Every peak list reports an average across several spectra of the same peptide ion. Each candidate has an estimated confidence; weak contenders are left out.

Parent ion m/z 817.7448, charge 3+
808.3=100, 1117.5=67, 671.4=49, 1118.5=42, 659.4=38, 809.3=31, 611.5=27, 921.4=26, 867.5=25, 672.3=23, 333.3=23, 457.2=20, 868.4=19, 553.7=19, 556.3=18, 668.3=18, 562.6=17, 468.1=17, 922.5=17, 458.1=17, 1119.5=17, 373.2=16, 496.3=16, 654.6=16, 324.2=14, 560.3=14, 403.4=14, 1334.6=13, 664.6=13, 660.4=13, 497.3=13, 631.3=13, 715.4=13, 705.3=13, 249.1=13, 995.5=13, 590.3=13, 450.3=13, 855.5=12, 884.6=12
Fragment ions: {"y3 +HYM": 450.3, "y6 +PTC[Carbamidomethyl]": 808.3, "y7 +I": 921.4, "y9 +PV": 1117.5, "y11++ +PI": 664.6, "b2 +TF": 249.1, "b4 +AH": 457.2, "b5 +V": 556.3, "b6 +D": 671.4, "b8 +PV": 867.5, "b9 +K": 995.5, "b11++ +EP": 611.5, "b12 +I": 1334.6, "b18+++ or b12++": 668.3, "b6 iso1": 672.3, "y6 iso1": 809.3, "y7 iso1": 922.5, "y9 iso1": 1118.5}
Candidate peptides:
1. TFAHVDPVKEPIPVIPTC[Carbamidomethyl]HYM (confidence 99%)
Chemical formula: C113H171N27O30S2; Protein match: Succinate dehydrogenase flavoprotein subunit (sdhA, P0AC41); Species: Escherichia coli; Order taken from the database: T1-F2, A3-H4, P7-V8, P13-V14, P16-C18, H19-M21

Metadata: The origin of the sample is Escherichia coli. Spectra were acquired by HCD fragmentation. Fragment tolerance: 0.5 m/z.